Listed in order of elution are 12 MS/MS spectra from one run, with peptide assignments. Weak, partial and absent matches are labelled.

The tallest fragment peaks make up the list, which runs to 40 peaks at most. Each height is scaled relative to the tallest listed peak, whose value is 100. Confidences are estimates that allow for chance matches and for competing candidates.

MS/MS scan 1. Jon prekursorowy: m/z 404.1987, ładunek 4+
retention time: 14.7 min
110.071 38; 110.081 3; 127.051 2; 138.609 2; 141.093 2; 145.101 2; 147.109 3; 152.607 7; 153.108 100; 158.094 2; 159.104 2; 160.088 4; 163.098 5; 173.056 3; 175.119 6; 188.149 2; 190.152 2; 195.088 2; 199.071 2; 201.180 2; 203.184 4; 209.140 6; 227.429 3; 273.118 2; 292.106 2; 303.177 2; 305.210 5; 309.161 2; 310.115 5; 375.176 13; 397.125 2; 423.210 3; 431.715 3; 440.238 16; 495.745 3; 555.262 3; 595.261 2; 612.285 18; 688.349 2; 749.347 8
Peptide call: [iTRAQ8plex]-M[Oxidation]GN[Deamidated]GALHGDHQR
Probability correct: 90%
Marked peaks:
ion	m/z
H immonium	110.071
y5	612.285
y3	440.238
y6^2	375.176
y6	749.347
y1	175.119
cleaved tag	305.210
int. HGD	310.115
y9^2	495.745
y3-17	423.210
y4	555.262
y7^2	431.715
y2	303.177
y5-17	595.261
y1-17	158.094

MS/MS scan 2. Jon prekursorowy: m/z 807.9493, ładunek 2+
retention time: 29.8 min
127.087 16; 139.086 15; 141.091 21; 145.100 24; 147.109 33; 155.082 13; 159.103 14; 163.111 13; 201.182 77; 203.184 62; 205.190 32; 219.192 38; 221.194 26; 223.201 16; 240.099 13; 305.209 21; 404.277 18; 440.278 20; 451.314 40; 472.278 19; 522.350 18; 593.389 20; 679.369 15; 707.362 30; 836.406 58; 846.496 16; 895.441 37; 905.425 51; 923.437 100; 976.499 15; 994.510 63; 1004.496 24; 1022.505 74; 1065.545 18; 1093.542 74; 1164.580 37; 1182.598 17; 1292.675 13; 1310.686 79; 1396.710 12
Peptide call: [iTRAQ8plex]-Q[Ammonia-loss]QYESVAAK[iTRAQ8plex]
Probability correct: 35%
Other contenders: [iTRAQ8plex]-QQ[Ammonia-loss]YESVAAK[iTRAQ8plex] [35%]
Marked peaks under the best match:
ion	m/z
b5	923.437
b7	1093.542
b6	1022.505
a6	994.510
b4	836.406
b5-18	905.425
y1	451.314
a5	895.441
b8	1164.580
b3	707.362
b6-18	1004.496
cleaved tag	305.209
y3	593.389
a7	1065.545
y2	522.350
a3	679.369

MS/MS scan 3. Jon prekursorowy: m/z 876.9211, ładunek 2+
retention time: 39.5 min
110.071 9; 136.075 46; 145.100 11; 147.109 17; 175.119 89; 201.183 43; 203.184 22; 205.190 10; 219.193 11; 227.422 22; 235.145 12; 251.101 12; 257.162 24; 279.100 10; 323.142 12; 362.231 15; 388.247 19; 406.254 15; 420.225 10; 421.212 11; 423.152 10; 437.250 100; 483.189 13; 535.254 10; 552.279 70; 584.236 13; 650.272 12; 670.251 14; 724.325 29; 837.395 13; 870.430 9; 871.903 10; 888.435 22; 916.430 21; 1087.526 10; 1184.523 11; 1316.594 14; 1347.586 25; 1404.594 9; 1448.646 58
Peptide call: [iTRAQ8plex]-TYD[Dehydrated]SYLGDDYVR
Probability correct: 60%
Other contenders: [iTRAQ8plex]-TYDS[Dehydrated]YLGDDYVR [25%]
Marked peaks under the best match:
ion	m/z
y3	437.250
y1	175.119
y4	552.279
Y immonium	136.075
y6	724.325
y11	1347.586
y2-17	257.162
a5	888.435
b5	916.430
b9	1316.594
int. SY	251.101
y5-17	650.272
y10	1184.523
y4-17	535.254
y3-17	420.225
int. DY	279.100

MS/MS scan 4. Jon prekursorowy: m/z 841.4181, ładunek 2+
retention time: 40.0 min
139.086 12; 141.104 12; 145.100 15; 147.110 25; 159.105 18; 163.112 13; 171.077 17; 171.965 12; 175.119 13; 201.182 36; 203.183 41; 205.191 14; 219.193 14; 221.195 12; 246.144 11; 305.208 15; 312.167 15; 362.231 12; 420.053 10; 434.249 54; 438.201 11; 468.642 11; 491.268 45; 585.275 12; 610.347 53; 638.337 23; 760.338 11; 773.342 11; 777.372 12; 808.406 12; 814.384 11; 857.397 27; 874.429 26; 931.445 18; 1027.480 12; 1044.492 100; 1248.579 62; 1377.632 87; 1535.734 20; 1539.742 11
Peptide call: [iTRAQ8plex]-EGFP[Oxidation]GPP[Oxidation]GFMGPR
Probability correct: 60%
Other contenders: [iTRAQ8plex]-EGFP[Oxidation]GPPGFM[Oxidation]GPR [10%]
Marked peaks under the best match:
ion	m/z
y10	1044.492
y12	1248.579
b1	434.249
a3	610.347
b2	491.268
y8-17	857.397
y8	874.429
b3	638.337
y9	931.445
int. P[Oxidation]G	171.077
y3-17	312.167
y1	175.119
b5	808.406
y7	777.372
y10-17	1027.480
y7-17	760.338

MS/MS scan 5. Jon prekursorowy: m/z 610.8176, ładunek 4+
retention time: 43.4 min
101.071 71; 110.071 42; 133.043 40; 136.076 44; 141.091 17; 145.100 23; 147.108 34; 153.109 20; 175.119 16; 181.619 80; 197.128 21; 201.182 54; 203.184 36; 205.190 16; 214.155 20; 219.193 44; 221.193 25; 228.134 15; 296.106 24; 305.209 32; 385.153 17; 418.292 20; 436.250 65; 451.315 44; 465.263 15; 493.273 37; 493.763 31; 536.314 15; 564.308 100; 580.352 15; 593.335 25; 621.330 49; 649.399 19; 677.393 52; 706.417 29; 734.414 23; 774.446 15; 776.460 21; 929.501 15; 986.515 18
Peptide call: [iTRAQ8plex]-MQLVQLC[Carbamidomethyl]YNPDH[Carbamidomethyl]EK[iTRAQ8plex]
Probability correct: 65%
Other contenders: [iTRAQ8plex]-MQLVQLC[Carbamidomethyl]YNPD[Carbamidomethyl]HEK[iTRAQ8plex] [5%]
Marked peaks under the best match:
ion	m/z
b2	564.308
Q immonium	101.071
b1	436.250
b3	677.393
y1	451.315
Y immonium	136.076
H immonium	110.071
C(cam) immonium	133.043
cleaved tag	305.209
y5^2	493.763
b4	776.460
a3	649.399
y5	986.515
y2	580.352
a2	536.314

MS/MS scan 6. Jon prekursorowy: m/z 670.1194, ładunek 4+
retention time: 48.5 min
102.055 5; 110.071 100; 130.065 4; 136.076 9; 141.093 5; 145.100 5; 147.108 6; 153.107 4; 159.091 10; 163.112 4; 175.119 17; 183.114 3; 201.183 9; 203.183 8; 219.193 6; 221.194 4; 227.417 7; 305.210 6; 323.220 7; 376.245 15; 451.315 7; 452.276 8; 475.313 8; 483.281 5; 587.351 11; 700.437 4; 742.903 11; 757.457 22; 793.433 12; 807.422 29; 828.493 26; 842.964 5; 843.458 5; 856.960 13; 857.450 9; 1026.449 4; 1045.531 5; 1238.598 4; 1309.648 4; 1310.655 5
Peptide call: [iTRAQ8plex]-AVLS[Dehydrated]AEQLRDDEVHAGLGELLR
Probability correct: 30%
Other contenders: [iTRAQ8plex]-AVLSAEQLRD[Dehydrated]DEVHAGLGELLR [25%]; [iTRAQ8plex]-AVLSAEQLRDD[Dehydrated]EVHAGLGELLR [25%]; [iTRAQ8plex]-AVLSAE[Dehydrated]QLRDDEVHAGLGELLR [10%]
Marked peaks under the best match:
ion	m/z
H immonium	110.071
b12^2	807.422
y8	828.493
y7	757.457
y1	175.119
b1	376.245
b13^2	856.960
y5	587.351
b11^2	742.903
b2	475.313
cleaved tag	305.210
E immonium	102.055
y19^2	1045.531
y9^2	483.281
y6	700.437
int. LS[Dehydrated]	183.114

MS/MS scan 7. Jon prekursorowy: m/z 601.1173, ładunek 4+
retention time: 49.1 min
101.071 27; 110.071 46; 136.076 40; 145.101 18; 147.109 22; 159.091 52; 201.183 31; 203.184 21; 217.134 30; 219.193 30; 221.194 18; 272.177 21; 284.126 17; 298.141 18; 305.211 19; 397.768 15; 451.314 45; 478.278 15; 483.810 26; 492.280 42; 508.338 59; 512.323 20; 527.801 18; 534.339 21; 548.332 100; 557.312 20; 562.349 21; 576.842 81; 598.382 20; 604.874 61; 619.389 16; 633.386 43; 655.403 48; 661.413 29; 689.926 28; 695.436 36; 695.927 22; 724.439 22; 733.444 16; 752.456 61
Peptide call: [iTRAQ8plex]-K[iTRAQ8plex]TQE[Carbamidomethyl]LLSQLPFK[iTRAQ8plex]
Probability correct: 65%
Marked peaks:
ion	m/z
b4^2	576.842
y1	451.314
b5^2	633.386
y3	695.436
b6^2	689.926
Q immonium	101.071
b3^2	483.810
b7-18^2	724.439
y2	598.382
cleaved tag	305.211
b7^2	733.444

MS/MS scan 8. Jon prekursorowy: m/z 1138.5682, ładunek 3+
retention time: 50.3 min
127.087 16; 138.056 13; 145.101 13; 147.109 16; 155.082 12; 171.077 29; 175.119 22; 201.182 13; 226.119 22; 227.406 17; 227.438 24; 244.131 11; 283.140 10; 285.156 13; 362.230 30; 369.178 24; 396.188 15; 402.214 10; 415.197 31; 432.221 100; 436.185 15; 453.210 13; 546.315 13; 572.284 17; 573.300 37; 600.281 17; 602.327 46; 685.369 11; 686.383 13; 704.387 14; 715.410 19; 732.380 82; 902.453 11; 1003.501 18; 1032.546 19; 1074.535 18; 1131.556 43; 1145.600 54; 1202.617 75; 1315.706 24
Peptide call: [iTRAQ8plex]-GPSGEP[Oxidation]GTAGPP[Oxidation]GTP[Oxidation]GPQGFLGP[Oxidation]P[Oxidation]GFLGLP[Oxidation]GSR
Probability correct: 30%
Marked peaks:
ion	m/z
y4	432.221
b5	732.380
y12	1202.617
y11	1145.600
y6	602.327
b10	1131.556
y11^2	573.300
y4-17	415.197
b1	362.230
int. P[Oxidation]G	171.077
y13	1315.706
int. PP[Oxidation]GT	369.178
int. PQ	226.119
y1	175.119
y7	715.410
y10	1032.546
b9	1074.535
b8	1003.501
int. P[Oxidation]GPQGF	600.281
int. GP-28	127.087
int. P[Oxidation]GPQ	396.188
a5	704.387
b3	546.315
int. P[Oxidation]GPQG	453.210
int. GP	155.082
b7	902.453
int. GPQ	283.140

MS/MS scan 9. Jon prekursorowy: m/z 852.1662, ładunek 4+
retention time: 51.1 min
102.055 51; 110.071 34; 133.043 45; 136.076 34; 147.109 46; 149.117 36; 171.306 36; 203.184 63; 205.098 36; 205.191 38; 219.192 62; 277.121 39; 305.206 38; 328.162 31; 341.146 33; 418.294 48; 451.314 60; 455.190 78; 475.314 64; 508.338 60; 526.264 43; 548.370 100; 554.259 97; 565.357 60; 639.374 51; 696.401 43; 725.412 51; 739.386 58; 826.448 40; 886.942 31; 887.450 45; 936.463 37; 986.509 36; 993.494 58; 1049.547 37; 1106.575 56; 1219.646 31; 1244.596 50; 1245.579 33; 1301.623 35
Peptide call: none found

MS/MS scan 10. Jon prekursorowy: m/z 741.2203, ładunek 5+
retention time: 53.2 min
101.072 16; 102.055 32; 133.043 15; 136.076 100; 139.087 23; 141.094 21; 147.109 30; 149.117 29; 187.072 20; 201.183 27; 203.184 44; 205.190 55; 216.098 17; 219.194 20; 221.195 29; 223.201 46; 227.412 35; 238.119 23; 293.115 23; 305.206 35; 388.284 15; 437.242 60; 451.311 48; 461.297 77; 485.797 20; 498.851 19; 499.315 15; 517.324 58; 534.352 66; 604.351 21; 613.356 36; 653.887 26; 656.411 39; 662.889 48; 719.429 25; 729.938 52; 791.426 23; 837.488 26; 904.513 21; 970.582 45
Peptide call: TK[iTRAQ8plex]PPLEPGTVLYEGELSQFAEDIK[iTRAQ8plex]K[iTRAQ8plex]
Probability correct: 90%
Marked peaks:
ion	m/z
Y immonium	136.076
b2	534.352
b2-17	517.324
y7^2	729.938
b10^2	662.889
y1	451.311
b6	970.582
y6^2	656.411
b9^2	613.356
E immonium	102.055
y9^2	837.488
b10-18^2	653.887
b11^2	719.429
b9-18^2	604.351
int. EG	187.072
b6^2	485.797
y3^2	498.851
int. SQ	216.098
Q immonium	101.072

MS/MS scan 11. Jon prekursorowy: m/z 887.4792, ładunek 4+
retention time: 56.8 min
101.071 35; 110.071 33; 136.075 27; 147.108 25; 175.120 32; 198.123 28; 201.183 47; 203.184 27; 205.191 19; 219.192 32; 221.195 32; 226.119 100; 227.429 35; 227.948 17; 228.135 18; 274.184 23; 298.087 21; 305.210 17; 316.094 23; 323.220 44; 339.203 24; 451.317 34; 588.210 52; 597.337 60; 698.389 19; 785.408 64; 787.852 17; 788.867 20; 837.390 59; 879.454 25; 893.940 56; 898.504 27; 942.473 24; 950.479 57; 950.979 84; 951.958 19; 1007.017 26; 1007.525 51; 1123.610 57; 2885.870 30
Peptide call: [iTRAQ8plex]-C[Carbamidomethyl]TASNAAGTTQ[Ammonia-loss]SHVLLLVQALPQISTPPEVR
Probability correct: 20%
Other contenders: [iTRAQ8plex]-C[Carbamidomethyl]TASN[Ammonia-loss]AAGTTQSHVLLLVQALPQISTPPEVR [15%]
Marked peaks under the best match:
ion	m/z
b16^2+i	950.979
y7	785.408
y5	597.337
b14^2	837.390
b16^2	950.479
y10	1123.610
b15^2	893.940
b17^2+i	1007.525
Q immonium	101.071
H immonium	110.071
y1	175.120
y8	898.504
b17^2	1007.017
int. LPQ	339.203
y2	274.184
y6	698.389
b13^2	787.852
cleaved tag	305.210

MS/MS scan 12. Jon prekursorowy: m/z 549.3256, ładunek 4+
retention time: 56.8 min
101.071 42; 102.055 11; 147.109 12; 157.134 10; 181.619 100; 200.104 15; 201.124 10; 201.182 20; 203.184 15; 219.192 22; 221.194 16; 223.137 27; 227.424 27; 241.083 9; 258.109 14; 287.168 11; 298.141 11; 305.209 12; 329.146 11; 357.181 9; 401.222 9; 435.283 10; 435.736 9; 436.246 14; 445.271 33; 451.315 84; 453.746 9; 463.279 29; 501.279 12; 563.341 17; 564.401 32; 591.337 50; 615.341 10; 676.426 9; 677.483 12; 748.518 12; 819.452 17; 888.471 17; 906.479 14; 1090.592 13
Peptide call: none found

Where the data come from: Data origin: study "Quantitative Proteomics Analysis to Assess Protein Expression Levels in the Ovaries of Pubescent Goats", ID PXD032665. Derived from Capra hircus. Recorded for this sample: strain: Anhui white goat; material: ovary; itraq mix: prepubertal and pubertal ovaries. The protein sample was treated with trypsin for digestion. Measured on Q Exactive HF.